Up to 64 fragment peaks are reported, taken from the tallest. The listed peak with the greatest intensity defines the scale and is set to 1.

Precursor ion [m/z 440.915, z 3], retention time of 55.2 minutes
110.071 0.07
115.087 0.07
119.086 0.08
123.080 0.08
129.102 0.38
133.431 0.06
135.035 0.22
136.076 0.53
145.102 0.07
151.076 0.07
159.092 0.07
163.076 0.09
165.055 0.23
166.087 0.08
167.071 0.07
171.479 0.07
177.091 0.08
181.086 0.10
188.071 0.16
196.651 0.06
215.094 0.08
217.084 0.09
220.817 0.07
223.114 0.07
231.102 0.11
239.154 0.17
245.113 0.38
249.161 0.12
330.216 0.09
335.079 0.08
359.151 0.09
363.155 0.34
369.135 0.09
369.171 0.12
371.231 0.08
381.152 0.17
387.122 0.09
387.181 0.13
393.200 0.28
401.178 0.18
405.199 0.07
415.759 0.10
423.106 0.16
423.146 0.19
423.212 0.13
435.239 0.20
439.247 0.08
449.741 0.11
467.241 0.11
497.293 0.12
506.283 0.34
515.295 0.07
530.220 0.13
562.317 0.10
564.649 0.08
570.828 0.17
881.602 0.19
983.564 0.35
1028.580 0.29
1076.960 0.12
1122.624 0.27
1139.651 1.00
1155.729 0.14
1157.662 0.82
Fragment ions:
136.076  immonium Y
393.200  b6++
401.178  b3+
435.239  parent-NH3+++
449.741  b7++
506.283  b8++
530.220  b4+
1122.624  b9-NH3+
1139.651  b9+
Candidate sequences:
#1 REDEVRLLKY [confident, 99%]
Calculated monoisotopic mass: 1319.7197 Da
Bonds covered: 6 of 9
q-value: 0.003
Protein match: Nuclear pore complex protein Nup107 (NUP107, P57740)
Position in protein: 340-349
Precursor neutral mass: 1319.723 Da
Order taken from the database: R1-D3, V5-R6

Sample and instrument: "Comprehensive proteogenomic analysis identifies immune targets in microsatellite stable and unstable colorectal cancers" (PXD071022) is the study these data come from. The analysed material came from Homo sapiens. The sample: material: primary tumor tissue (sigmoid colon); clinical group: colon adenocarcinoma; extract: HLA class I peptides (W6/32 immunoprecipitation). The samples were not digested with a protease. Acquired on Orbitrap Ascend.